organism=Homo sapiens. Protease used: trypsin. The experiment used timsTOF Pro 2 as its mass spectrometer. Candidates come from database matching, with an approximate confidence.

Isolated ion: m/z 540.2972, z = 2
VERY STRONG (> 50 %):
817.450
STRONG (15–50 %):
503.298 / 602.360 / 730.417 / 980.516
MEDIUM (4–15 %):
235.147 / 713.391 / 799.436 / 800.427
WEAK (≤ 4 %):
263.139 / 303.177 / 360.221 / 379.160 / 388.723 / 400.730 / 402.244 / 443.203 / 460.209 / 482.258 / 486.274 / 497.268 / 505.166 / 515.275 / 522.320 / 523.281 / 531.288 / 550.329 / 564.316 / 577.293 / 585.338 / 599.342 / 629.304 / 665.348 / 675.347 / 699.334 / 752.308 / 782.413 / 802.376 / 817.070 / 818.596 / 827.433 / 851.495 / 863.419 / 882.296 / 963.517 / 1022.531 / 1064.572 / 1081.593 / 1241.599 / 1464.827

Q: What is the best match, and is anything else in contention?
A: VYSQVTVQR
Probability correct: 99%
Not ruled out: none found

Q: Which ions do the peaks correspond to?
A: 235.147 -> a2+, 263.139 -> b2+, 303.177 -> y2+, 379.160 -> int YSQ, 402.244 -> y3+, 503.298 -> y4+, 531.288 -> prec-H2O++, 577.293 -> b5+, 585.338 -> y5-NH3+, 602.360 -> y5+, 713.391 -> y6-NH3+, 730.417 -> y6+, 799.436 -> y7-H2O+, 800.427 -> y7-NH3+, 817.450 -> y7+, 980.516 -> y8+

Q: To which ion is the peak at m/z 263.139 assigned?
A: The signal at m/z 263.139 is annotated b2+: the first 2 residues (VY), charge 1+.